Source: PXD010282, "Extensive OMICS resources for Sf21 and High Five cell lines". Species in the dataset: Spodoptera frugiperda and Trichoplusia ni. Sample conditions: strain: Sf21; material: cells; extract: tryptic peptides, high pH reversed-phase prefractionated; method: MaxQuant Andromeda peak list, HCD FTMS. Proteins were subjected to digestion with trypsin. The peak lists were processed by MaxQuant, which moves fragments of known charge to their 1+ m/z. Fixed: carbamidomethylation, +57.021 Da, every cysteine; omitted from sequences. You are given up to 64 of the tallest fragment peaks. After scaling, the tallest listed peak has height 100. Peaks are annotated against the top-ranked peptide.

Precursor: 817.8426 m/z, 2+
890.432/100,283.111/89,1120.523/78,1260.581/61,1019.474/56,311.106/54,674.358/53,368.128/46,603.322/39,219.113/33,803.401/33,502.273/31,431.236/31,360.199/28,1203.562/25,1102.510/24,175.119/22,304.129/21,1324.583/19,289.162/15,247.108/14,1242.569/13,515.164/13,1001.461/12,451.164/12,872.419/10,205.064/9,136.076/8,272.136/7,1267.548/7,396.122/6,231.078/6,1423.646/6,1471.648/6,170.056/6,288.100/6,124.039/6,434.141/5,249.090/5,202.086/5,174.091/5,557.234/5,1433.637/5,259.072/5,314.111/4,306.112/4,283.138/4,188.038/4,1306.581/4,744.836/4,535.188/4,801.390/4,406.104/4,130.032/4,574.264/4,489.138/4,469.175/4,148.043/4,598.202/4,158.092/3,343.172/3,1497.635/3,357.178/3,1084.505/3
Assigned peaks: 136.076 imm Y; 158.092 y1-17; 175.119 y1; 205.064 internal GM(+15.99); 231.078 internal M(+15.99)T-18; 247.108 b2-64; 249.090 internal M(+15.99)T; 272.136 y2-17; 283.111 a2; 288.100 internal GM(+15.99)T-18; 289.162 y2; 304.129 b3-64; 306.112 internal GM(+15.99)T; 311.106 b2; 343.172 y3-17; 360.199 y3; 368.128 b3; 431.236 y4; 451.164 b4-64; 469.175 internal YGM(+15.99)T; 502.273 y5; 515.164 b4; 598.202 b5-18; 603.322 y6; 674.358 y7; 803.401 y8; 872.419 y9-18; 890.432 y9; 1001.461 y10-18; 1019.474 y10; 1102.510 y11-18; 1120.523 y11; 1203.562 y12-64; 1260.581 y13-64; 1267.548 y12; 1306.581 y13-18; 1324.583 y13; 1423.646 y14-64
Candidate peptides:
1. M(+15.99)YGM(+15.99)TESEATAAANR (prob. 99%)
Modifications: oxidation on M1 and oxidation on M4
Calculated monoisotopic mass: 1633.6712 Da
Error: -0.4 ppm
Share of listed intensity explained: 86%
Backbone bonds with an ion: 13 of 14
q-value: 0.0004
Protein: SFRICE_010949 (LOC118282395, A0A2H1V995)
Residues: 89-103
Taxon: Spodoptera frugiperda
Measured neutral mass: 1633.671 Da
Order not fixed by the main ion series: M1-Y2